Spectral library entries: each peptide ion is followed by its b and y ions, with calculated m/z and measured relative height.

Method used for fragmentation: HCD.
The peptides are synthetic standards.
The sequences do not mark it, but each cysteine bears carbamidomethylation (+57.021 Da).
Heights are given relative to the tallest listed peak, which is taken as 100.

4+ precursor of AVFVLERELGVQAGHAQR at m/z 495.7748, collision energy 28
mz:171.113 ab:21 <b2>
mz:175.119 ab:8 <y1>
mz:256.140 ab:6 <y4^2+>
mz:284.651 ab:3 <y5^2+>
mz:303.178 ab:2 <y2>
mz:318.181 ab:6 <b3>
mz:320.170 ab:3 <y6^2+>
mz:374.215 ab:8 <y3>
mz:384.199 ab:7 <y7^2+>
mz:462.244 ab:7 <y9^2+>
mz:484.255 ab:11 <y13^3+>
mz:511.274 ab:6 <y4>
mz:521.950 ab:44 <y14^3+>
mz:554.973 ab:35 <y15^3+>
mz:568.295 ab:21 <y5>
mz:603.995 ab:100 <y16^3+>
mz:639.332 ab:21 <y6>
mz:661.358 ab:7 <y12^2+>
mz:725.879 ab:2 <y13^2+>
mz:735.409 ab:2 <b14^2+>
mz:767.391 ab:12 <y7>
mz:782.421 ab:33 <y14^2+>
mz:831.955 ab:3 <y15^2+>
mz:944.520 ab:9 <b8>

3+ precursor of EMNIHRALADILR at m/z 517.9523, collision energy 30
mz:175.119 ab:32 <y1>
mz:261.090 ab:5 <b2>
mz:288.203 ab:7 <y2>
mz:375.133 ab:5 <b3>
mz:401.287 ab:29 <y3>
mz:464.290 ab:38 <y8^2+>
mz:516.314 ab:16 <y4>
mz:532.820 ab:92 <y9^2+>
mz:587.351 ab:38 <y5>
mz:589.362 ab:33 <y10^2+>
mz:646.383 ab:100 <y11^2+>
mz:700.435 ab:9 <y6>
mz:711.904 ab:13 <y12^2+>
mz:771.472 ab:8 <y7>

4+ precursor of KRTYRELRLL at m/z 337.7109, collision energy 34
mz:132.102 ab:20 <y1>
mz:245.186 ab:5 <y2>
mz:275.161 ab:2 <b4^2+>
mz:316.519 ab:2 <b7^3+>
mz:353.211 ab:1 <b5^2+>
mz:355.213 ab:4 <y8^3+>
mz:368.553 ab:4 <b8^3+>
mz:400.261 ab:10 <y6^2+>
mz:401.287 ab:17 <y3>
mz:406.247 ab:1 <b9^3+>
mz:407.247 ab:100 <y9^3+>
mz:417.733 ab:2 <b6^2+>
mz:474.275 ab:15 <b7^2+>
mz:481.793 ab:21 <y7^2+>
mz:514.371 ab:12 <y4>
mz:532.317 ab:45 <y8^2+>
mz:549.314 ab:2 <b4>
mz:643.414 ab:8 <y5>

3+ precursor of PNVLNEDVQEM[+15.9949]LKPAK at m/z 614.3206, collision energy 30
mz:147.113 ab:50 <y1>
mz:212.103 ab:97 <b2>
mz:218.150 ab:12 <y2>
mz:311.171 ab:57 <b3>
mz:315.203 ab:100 <y3>
mz:416.733 ab:6 <y7^2+>
mz:424.255 ab:22 <b4>
mz:443.298 ab:25 <y4>
mz:480.763 ab:6 <y8^2+>
mz:530.297 ab:11 <y9^2+>
mz:538.298 ab:11 <b5>
mz:556.382 ab:10 <y5>
mz:587.810 ab:10 <y10^2+>
mz:652.332 ab:9 <y11^2+>
mz:667.341 ab:12 <b6>
mz:703.417 ab:11 <y6>
mz:709.353 ab:54 <y12^2+>
mz:765.895 ab:68 <y13^2+>
mz:782.368 ab:53 <b7>
mz:815.429 ab:46 <y14^2+>
mz:832.460 ab:39 <y7>
mz:872.451 ab:33 <y15^2+>
mz:881.436 ab:15 <b8>
mz:960.518 ab:26 <y8>
mz:1059.587 ab:10 <y9>
mz:1174.614 ab:8 <y10>

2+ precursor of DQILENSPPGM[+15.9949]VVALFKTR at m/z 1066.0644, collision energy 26
mz:175.119 ab:21 <y1>
mz:244.093 ab:45 <b2>
mz:276.167 ab:12 <y2>
mz:357.177 ab:77 <b3>
mz:404.262 ab:24 <y3>
mz:470.261 ab:44 <b4>
mz:551.330 ab:28 <y4>
mz:599.304 ab:33 <b5>
mz:664.414 ab:10 <y5>
mz:666.379 ab:100 <y12^2+>
mz:709.895 ab:8 <y13^2+>
mz:735.451 ab:20 <y6>
mz:766.916 ab:18 <y14^2+>
mz:800.378 ab:70 <b7>
mz:831.438 ab:27 <y15^2+>
mz:834.520 ab:16 <y7>
mz:887.980 ab:45 <y16^2+>
mz:944.522 ab:25 <y17^2+>
mz:1008.551 ab:38 <y18^2+>
mz:1234.698 ab:21 <y11>
mz:1331.750 ab:94 <y12>
mz:1418.782 ab:18 <y13>
mz:1532.825 ab:8 <y14>

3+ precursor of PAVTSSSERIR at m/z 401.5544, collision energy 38
mz:169.097 ab:80 <b2>
mz:175.119 ab:64 <y1>
mz:222.656 ab:20 <y3^2+>
mz:268.166 ab:5 <b3>
mz:288.203 ab:16 <y2>
mz:330.693 ab:6 <y5^2+>
mz:374.209 ab:11 <y6^2+>
mz:417.725 ab:33 <y7^2+>
mz:444.304 ab:12 <y3>
mz:468.249 ab:99 <y8^2+>
mz:517.783 ab:84 <y9^2+>
mz:553.302 ab:100 <y10^2+>
mz:660.379 ab:7 <y5>
mz:747.411 ab:13 <y6>
mz:834.443 ab:21 <y7>
mz:935.490 ab:23 <y8>

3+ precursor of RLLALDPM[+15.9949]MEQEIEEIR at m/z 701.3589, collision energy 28
mz:175.119 ab:10 <y1>
mz:270.192 ab:1 <b2>
mz:288.203 ab:11 <y2>
mz:330.190 ab:1 <y5^2+>
mz:341.716 ab:1 <b6^2+>
mz:383.277 ab:4 <b3>
mz:390.242 ab:16 <b7^2+>
mz:417.246 ab:10 <y3>
mz:454.314 ab:6 <b4>
mz:458.740 ab:2 <y7^2+>
mz:463.760 ab:15 <b8^2+>
mz:523.262 ab:1 <y8^2+>
mz:529.280 ab:4 <b9^2+>
mz:546.288 ab:22 <y4>
mz:567.398 ab:19 <b5>
mz:588.782 ab:2 <y9^2+>
mz:593.802 ab:5 <b10^2+>
mz:657.831 ab:4 <b11^2+>
mz:659.372 ab:24 <y5>
mz:662.300 ab:1 <y10^2+>
mz:682.425 ab:100 <b6>
mz:710.826 ab:42 <y11^2+>
mz:722.352 ab:11 <b12^2+>
mz:768.339 ab:1 <y12^2+>
mz:778.894 ab:1 <b13^2+>
mz:788.415 ab:24 <y6>
mz:843.415 ab:2 <b14^2+>
mz:916.473 ab:31 <y7>
mz:926.513 ab:30 <b8>
mz:1045.516 ab:18 <y8>
mz:1057.553 ab:7 <b9>
mz:1176.557 ab:16 <y9>
mz:1186.596 ab:6 <b10>
mz:1314.654 ab:1 <b11>
mz:1323.592 ab:1 <y10>
mz:1443.697 ab:1 <b12>

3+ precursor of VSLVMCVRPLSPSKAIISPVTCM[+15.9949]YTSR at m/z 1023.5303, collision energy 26
mz:175.119 ab:15 <y1>
mz:300.192 ab:24 <b3>
mz:399.260 ab:25 <b4>
mz:565.752 ab:23 <y9^2+>
mz:609.268 ab:15 <y10^2+>
mz:777.928 ab:11 <b14^2+>
mz:813.447 ab:90 <b15^2+>
mz:869.989 ab:81 <b16^2+>
mz:913.961 ab:14 <y16^2+>
mz:926.531 ab:49 <b17^2+>
mz:934.376 ab:12 <y7>
mz:945.501 ab:26 <b8>
mz:970.047 ab:41 <b18^2+>
mz:1130.497 ab:96 <y9>
mz:1155.638 ab:15 <b10>
mz:1217.529 ab:100 <y10>
mz:1242.670 ab:37 <b11>
mz:1330.613 ab:66 <y11>
mz:1335.665 ab:17 <y23^2+>
mz:1443.697 ab:19 <y12>

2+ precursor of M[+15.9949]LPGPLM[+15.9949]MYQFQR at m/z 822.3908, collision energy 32
mz:175.119 ab:14 <y1>
mz:261.127 ab:12 <b2>
mz:303.178 ab:6 <y2>
mz:358.180 ab:7 <b3>
mz:450.246 ab:8 <y3>
mz:510.225 ab:4 <y7^2+>
mz:578.305 ab:12 <y4>
mz:615.294 ab:17 <y9^2+>
mz:643.805 ab:11 <y10^2+>
mz:692.331 ab:100 <y11^2+>
mz:741.368 ab:16 <y5>
mz:872.408 ab:26 <y6>
mz:1019.444 ab:16 <y7>
mz:1132.528 ab:8 <y8>
mz:1229.581 ab:8 <y9>
mz:1286.602 ab:13 <y10>
mz:1383.655 ab:22 <y11>